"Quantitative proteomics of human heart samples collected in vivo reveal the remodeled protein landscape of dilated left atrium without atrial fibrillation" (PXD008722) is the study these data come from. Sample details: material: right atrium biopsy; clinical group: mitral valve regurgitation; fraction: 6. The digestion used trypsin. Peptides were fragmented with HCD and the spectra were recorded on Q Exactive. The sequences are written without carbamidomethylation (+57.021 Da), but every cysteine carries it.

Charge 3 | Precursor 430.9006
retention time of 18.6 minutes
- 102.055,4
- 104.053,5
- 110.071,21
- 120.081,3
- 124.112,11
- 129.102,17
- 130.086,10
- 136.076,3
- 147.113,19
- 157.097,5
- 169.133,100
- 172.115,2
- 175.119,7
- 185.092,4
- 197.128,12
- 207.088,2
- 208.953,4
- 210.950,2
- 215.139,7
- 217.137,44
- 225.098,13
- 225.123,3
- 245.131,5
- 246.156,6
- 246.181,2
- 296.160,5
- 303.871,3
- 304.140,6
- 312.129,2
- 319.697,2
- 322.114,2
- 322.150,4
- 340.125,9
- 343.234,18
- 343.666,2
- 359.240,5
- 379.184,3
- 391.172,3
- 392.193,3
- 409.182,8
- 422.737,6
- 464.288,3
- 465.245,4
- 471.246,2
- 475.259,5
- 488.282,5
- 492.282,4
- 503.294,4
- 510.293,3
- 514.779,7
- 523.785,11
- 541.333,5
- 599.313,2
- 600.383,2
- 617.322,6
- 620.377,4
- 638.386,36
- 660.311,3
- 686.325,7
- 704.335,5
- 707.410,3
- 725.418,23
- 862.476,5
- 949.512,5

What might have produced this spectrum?
LMPSHSPPTPVK
Match probability: 99%
Other contenders: -

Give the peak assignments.
104.053 imm(M), 110.071 imm(H), 129.102 y1-H2O, 130.086 y1-NH3, 147.113 y1, 157.097 int PS-CO, 169.133 int PV-CO, 185.092 int PS, 197.128 int PV, 207.088 int SH-H2O, 217.137 a2, 225.098 int SH, 245.131 b2, 246.181 y2, 296.160 int PPT, 304.140 int PSH-H2O, 312.129 int SHS, 319.697 y6²⁺, 322.150 int PSH, 343.234 y3, 409.182 int PSHS, 422.737 y8-H2O²⁺, 475.259 y9²⁺, 492.282 int PPTPV, 514.779 y10-H2O²⁺, 523.785 y10²⁺, 541.333 y5, 620.377 y6-H2O, 638.386 y6, 707.410 y7-H2O, 725.418 y7, 862.476 y8, 949.512 y9

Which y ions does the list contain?
y1, y2, y3, y5, y6, y7, y8, y9 and y10.

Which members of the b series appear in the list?
b2.

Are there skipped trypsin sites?
None present.